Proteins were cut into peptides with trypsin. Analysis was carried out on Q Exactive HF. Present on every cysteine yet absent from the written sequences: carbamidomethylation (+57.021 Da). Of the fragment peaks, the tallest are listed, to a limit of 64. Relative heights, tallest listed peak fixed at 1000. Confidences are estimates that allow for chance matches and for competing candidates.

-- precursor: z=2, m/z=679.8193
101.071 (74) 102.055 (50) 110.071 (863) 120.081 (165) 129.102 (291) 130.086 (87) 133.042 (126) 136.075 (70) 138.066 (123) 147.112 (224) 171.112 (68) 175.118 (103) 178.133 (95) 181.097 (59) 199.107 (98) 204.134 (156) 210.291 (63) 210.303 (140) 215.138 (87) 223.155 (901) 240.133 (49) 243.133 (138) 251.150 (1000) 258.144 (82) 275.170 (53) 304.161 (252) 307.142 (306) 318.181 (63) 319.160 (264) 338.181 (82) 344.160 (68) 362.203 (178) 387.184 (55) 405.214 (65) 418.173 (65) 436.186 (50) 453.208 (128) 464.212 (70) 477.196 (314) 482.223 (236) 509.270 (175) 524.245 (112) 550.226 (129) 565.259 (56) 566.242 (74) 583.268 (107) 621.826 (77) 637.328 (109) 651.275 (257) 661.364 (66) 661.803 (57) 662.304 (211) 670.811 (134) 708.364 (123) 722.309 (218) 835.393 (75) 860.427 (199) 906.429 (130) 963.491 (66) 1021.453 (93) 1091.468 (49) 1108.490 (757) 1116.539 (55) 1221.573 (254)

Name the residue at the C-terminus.
It is lysine (K).

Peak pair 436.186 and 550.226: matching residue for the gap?
The gap equals 114.040 and corresponds to asparagine (N), which has a residue mass of 114.043.

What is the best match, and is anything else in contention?
#1 HLSDALATNECK	99%

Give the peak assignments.
ion	m/z
b2	251.150
a2	223.155
H immonium	110.071
y10	1108.490
y2	307.142
y1-H2O	129.102
y5	651.275
y11	1221.573
y1	147.112
y6	722.309
parent-H2O^2	670.811
y8	906.429
y4	550.226
b4	453.208
C(cam) immonium	133.042
b7	708.364
b5	524.245
b6	637.328
y9	1021.453
y1-NH3	130.086
b3	338.181
y7	835.393
y3-H2O	418.173
b8^2	405.214
internal LSDA	387.184
E immonium	102.055
y3	436.186
y10-NH3	1091.468

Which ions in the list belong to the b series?
b2, b3, b4, b5, b6, b7 and b8.